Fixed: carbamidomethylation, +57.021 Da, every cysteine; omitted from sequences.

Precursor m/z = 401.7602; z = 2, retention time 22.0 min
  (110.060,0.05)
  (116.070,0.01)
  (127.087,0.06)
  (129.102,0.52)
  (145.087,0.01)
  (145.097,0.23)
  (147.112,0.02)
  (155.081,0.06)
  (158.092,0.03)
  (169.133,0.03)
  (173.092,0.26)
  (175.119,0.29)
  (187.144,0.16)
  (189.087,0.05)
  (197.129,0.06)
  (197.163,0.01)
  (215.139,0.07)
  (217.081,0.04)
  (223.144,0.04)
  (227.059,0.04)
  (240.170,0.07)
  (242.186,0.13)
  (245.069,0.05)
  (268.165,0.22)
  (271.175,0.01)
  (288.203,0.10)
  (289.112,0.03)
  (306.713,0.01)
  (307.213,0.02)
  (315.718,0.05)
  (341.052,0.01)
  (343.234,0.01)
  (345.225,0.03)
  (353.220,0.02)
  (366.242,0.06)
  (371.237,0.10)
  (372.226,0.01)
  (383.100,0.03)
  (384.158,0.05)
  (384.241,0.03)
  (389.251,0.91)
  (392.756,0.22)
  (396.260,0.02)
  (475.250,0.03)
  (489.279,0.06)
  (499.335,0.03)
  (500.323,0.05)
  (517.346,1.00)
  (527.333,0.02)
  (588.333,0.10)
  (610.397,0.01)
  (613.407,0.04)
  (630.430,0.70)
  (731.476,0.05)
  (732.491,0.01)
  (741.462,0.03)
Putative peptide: ATLKTIR
Assignment confidence: 99%
Not ruled out: n/a
Formula: C35H67N11O10
Precursor error: -1.7 ppm
Matched intensity: 77%
Backbone bonds with an ion: 6 of 6
Protein: Group XIIA secretory phospholipase A2 (PLA2G12A, Q9BZM1)
Residues: 33-39
Taxon: Homo sapiens
Precursor neutral mass: 801.506 Da
Fragment matches:
a2: 145.097
b2-H2O: 155.081
y1-NH3: 158.092
b2: 173.092
y1: 175.119
int. TL-CO: 187.144
int. TL-H2O: 197.129
int. TL: 215.139
int. LK: 242.186
b3-H2O: 268.165
y2-NH3: 271.175
y2: 288.203
y5-H2O(2+): 306.713
y5(2+): 315.718
int. TLK: 343.234
y6(2+): 366.242
y3-H2O: 371.237
y3-NH3: 372.226
y3: 389.251
precursor-H2O(2+): 392.756
b4-H2O: 396.260
y4-H2O: 499.335
y4-NH3: 500.323
y4: 517.346
b6-H2O: 610.397
y5-NH3: 613.407
y5: 630.430
y6: 731.476

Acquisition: Sample origin: Homo sapiens. enzyme=trypsin. Fragmentation technique: HCD.